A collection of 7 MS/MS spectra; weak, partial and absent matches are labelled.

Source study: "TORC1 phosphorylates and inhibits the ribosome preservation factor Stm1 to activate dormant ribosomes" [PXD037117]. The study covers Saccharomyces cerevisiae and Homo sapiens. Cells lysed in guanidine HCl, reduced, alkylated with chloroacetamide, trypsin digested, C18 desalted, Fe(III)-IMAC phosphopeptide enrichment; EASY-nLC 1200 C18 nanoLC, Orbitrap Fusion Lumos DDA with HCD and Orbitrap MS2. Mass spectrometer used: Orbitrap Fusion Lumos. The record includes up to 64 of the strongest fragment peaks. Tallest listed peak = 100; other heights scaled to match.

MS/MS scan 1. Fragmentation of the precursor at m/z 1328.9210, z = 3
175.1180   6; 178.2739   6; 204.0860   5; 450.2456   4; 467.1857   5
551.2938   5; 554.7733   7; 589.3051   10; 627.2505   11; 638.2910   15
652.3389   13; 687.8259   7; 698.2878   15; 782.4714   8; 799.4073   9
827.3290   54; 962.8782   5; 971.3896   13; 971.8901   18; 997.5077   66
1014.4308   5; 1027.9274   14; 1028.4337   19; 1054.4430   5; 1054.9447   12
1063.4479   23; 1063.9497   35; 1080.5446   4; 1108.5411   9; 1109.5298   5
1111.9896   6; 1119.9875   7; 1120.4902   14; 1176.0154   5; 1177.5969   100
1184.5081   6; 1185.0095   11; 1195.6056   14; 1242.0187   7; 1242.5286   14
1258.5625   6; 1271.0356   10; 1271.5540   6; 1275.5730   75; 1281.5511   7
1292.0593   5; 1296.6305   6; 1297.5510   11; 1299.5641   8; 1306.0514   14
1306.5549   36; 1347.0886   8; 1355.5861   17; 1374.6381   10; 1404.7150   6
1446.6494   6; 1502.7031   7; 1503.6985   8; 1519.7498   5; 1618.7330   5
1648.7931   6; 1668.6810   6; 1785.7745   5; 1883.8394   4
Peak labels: 175.1180 is y1, 450.2456 is y3, 551.2938 is y4, 652.3389 is y5, 799.4073 is y6, 997.5077 is y8, 1275.5730 is y10, 638.2910 is y10²⁺, 1374.6381 is y11, 687.8259 is y11²⁺, 1502.7031 is y13, 627.2505 is b5, 698.2878 is b6, 827.3290 is b7, 1281.5511 is b11, 1668.6810 is b14, 971.3896 is b17²⁺, 1027.9274 is b18²⁺, 1063.4479 is b19²⁺, 1119.9875 is b20²⁺, 1184.5081 is b21²⁺, 1242.0187 is b22²⁺, 1306.0514 is b24²⁺, 1355.5861 is b25²⁺, 1080.5446 is y9-H3PO4, 1177.5969 is y10-H3PO4, 1258.5625 is y10-NH3, 589.3051 is y10-H3PO4²⁺, 1404.7150 is y13-H3PO4, 1519.7498 is y14-H3PO4, 1648.7931 is y15-H3PO4, 962.8782 is b17-NH3²⁺, 1054.4430 is b19-H2O²⁺, 1054.9447 is b19-NH3²⁺, 1297.5510 is b24-NH3²⁺, 1347.0886 is b25-NH3²⁺, 467.1857 is int HEAE, 971.8901 is b17²⁺ isotope, 1028.4337 is b18²⁺ isotope, 1063.9497 is b19²⁺ isotope, 1120.4902 is b20²⁺ isotope, 1185.0095 is b21²⁺ isotope, 1242.5286 is b22²⁺ isotope, 1306.5549 is b24²⁺ isotope, 1503.6985 is y13 isotope
Best match: SSWHEAEPNKDEEEGTDLAIEDGAVPT(ph)PTFTTFQR
ID confidence: 0.98
Calculated monoisotopic mass: 3983.7375 Da
Matched intensity: 86%

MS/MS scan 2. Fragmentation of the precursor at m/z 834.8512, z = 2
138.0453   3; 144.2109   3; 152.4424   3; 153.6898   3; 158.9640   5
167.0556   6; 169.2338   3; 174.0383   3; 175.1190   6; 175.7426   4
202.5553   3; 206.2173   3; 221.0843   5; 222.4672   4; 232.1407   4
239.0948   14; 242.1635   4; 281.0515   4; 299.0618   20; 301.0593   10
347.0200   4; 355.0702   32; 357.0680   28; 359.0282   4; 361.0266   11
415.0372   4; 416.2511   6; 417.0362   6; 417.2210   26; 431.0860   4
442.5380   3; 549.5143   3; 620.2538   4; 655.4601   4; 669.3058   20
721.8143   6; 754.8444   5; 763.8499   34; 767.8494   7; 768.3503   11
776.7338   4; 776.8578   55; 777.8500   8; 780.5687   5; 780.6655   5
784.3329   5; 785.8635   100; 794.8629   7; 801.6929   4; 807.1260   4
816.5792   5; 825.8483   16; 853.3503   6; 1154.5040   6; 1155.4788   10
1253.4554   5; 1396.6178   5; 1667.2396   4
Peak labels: 175.1190 is y1, 417.2210 is y4, 669.3058 is y6, 784.3329 is y7, 1253.4554 is y11, 416.2511 is b4, 853.3503 is y8-H3PO4, 1155.4788 is y11-H3PO4, 721.8143 is y14-H3PO4²⁺, 1154.5040 is b11-H3PO4, 1396.6178 is b14-H3PO4, 785.8635 is p-H3PO4²⁺, 825.8483 is p-H2O²⁺
Best match: KSSISNTS(ph)DHDGANR
ID confidence: 0.85
Next best: KSSISNT(ph)SDHDGANR (0.05); KSSIS(ph)NTSDHDGANR (0.05)
The peaks do not settle the modification site.
Calculated monoisotopic mass: 1667.6901 Da
Matched intensity: 37%

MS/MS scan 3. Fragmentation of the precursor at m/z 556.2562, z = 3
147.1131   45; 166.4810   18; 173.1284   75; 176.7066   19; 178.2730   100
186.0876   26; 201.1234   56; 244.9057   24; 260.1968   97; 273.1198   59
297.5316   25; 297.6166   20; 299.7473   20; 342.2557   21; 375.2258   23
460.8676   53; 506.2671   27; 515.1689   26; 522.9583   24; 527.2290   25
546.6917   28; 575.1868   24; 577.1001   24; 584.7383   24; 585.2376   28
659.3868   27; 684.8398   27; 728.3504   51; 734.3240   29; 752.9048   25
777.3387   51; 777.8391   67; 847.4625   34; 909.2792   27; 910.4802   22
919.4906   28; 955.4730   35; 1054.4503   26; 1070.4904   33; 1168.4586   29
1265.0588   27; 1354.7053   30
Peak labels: 147.1131 is y1, 260.1968 is y2, 375.2258 is y3, 506.2671 is y4, 527.2290 is y9²⁺, 1168.4586 is y10, 584.7383 is y10²⁺, 777.3387 is y14²⁺, 201.1234 is b2, 955.4730 is y9-H3PO4, 1070.4904 is y10-H3PO4, 684.8398 is y13-H3PO4²⁺, 728.3504 is y14-H3PO4²⁺, 173.1284 is a2, 186.0876 is int NA, 273.1198 is int SNA, 585.2376 is y10²⁺ isotope, 777.8391 is y14²⁺ isotope
Best match: ISNALDGSHS(ph)VMDLK
ID confidence: 0.55
Next best: ISNALDGS(ph)HSVMDLK (0.40)
The peaks do not settle the modification site.

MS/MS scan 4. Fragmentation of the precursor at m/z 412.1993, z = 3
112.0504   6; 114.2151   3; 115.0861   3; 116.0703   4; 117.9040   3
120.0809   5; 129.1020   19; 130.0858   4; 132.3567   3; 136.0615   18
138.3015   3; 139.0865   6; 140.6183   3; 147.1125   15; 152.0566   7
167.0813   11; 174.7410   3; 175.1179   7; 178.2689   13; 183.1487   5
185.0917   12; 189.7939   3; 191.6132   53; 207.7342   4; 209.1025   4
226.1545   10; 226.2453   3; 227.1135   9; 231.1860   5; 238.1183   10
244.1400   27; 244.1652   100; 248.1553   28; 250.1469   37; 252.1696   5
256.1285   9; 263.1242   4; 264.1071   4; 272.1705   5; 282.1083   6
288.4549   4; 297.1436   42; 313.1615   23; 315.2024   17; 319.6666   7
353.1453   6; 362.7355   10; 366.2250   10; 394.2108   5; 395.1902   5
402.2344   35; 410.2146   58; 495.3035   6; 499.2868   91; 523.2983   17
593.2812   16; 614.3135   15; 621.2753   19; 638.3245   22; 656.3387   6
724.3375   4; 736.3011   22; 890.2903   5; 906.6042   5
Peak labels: 147.1125 is y1, 244.1652 is y2, 315.2024 is y3, 402.2344 is y4, 499.2868 is y5, 250.1469 is y5²⁺, 614.3135 is y6, 244.1400 is b2, 621.2753 is b5, 736.3011 is b6, 129.1020 is y1-H2O, 130.0858 is y1-NH3, 226.1545 is y2-H2O, 227.1135 is b2-NH3, 313.1615 is b3-H3PO4, 410.2146 is b4-H3PO4, 523.2983 is b5-H3PO4, 638.3245 is b6-H3PO4, 319.6666 is b6-H3PO4²⁺, 593.2812 is a5, 167.0813 is int PS-H2O, 185.0917 is int PS, 238.1183 is int PSA-H2O, 256.1285 is int PSA
Best match: SRS(ph)PLDPSAPK
ID confidence: 0.99
Calculated monoisotopic mass: 1233.5755 Da
Matched intensity: 65%

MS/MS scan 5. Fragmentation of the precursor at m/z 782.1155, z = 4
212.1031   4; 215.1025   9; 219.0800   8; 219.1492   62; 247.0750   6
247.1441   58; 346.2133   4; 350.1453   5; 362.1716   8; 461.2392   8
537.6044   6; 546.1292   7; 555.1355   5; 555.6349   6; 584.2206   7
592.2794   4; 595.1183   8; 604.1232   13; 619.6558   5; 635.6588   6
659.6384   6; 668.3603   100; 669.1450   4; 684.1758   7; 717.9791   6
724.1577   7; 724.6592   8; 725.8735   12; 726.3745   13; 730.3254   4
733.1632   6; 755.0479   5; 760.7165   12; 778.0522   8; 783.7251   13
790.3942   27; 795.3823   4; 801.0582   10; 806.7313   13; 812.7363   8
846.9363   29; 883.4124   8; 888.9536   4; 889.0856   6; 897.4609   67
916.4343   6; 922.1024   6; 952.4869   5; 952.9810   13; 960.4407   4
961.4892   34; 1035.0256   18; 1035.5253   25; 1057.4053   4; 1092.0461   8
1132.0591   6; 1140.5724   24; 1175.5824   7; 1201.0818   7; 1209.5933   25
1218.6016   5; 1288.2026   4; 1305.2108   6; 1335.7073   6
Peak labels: 1335.7073 is y11, 668.3603 is y11²⁺, 725.8735 is y12²⁺, 790.3942 is y13²⁺, 846.9363 is y14²⁺, 897.4609 is y15²⁺, 961.4892 is y16²⁺, 1035.0256 is y17²⁺, 1092.0461 is y18²⁺, 1140.5724 is y19²⁺, 760.7165 is y19³⁺, 960.4407 is y24³⁺, 247.1441 is b2, 346.2133 is b3, 461.2392 is b4, 592.2794 is b5, 1057.4053 is b9, 888.9536 is y15-NH3²⁺, 952.4869 is y16-H2O²⁺, 952.9810 is y16-NH3²⁺, 1132.0591 is y19-NH3²⁺, 1218.6016 is y21-H3PO4²⁺, 219.1492 is a2, 212.1031 is int PN, 215.1025 is int VD, 219.0800 is int MS, 247.0750 is int DM, 350.1453 is int DPH, 362.1716 is int FVD, 726.3745 is y12²⁺ isotope, 1035.5253 is y17²⁺ isotope
Best match: VFVDMSS(ph)PNFQTLEDPHRDEIINSVR
ID confidence: 0.80
Next best: VFVDMS(ph)SPNFQTLEDPHRDEIINSVR (0.20)
The peaks do not settle the modification site.

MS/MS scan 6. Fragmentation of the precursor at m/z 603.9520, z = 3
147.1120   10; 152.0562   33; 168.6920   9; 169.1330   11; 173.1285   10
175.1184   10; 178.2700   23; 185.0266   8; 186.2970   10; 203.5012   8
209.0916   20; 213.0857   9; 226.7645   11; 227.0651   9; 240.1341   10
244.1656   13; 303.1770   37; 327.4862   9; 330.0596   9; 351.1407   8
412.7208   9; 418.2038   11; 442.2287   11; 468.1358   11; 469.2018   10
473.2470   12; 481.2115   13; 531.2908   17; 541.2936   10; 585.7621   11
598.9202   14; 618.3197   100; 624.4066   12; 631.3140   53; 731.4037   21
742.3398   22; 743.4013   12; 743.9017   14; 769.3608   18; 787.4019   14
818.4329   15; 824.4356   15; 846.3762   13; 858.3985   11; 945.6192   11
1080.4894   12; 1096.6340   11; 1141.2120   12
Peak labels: 175.1184 is y1, 303.1770 is y2, 418.2038 is y3, 531.2908 is y4, 618.3197 is y5, 731.4037 is y6, 818.4329 is y7, 209.0916 is b2-NH3
Best match: QPPVS(ph)TSTNSLSLDQR
ID confidence: 0.40
Next best: QPPVSTS(ph)TNSLSLDQR (0.30); QPPVST(ph)STNSLSLDQR (0.15); QPPVSTST(ph)NSLSLDQR (0.10)
The peaks do not settle the modification site.

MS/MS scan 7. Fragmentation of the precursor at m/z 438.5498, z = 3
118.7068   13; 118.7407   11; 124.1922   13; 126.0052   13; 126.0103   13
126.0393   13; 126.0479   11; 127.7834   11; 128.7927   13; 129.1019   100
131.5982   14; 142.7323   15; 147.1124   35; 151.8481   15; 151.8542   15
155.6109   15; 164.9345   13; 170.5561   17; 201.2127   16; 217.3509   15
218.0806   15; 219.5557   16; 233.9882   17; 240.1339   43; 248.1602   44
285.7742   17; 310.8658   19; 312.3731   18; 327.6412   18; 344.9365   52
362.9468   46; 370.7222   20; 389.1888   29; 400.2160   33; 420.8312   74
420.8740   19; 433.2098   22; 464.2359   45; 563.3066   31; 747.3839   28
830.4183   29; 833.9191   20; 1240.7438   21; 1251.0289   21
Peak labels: 147.1124 is y1, 248.1602 is y2, 464.2359 is y4, 563.3066 is y5, 747.3839 is y7, 129.1019 is y1-H2O, 830.4183 is y8-H3PO4, 240.1339 is b2-H2O
Best match: KEKT(ph)PSVSETK
ID confidence: 0.90
Next best: KEKTPS(ph)VSETK (0.05)
The peaks do not settle the modification site.
Calculated monoisotopic mass: 1312.6276 Da
Matched intensity: 33%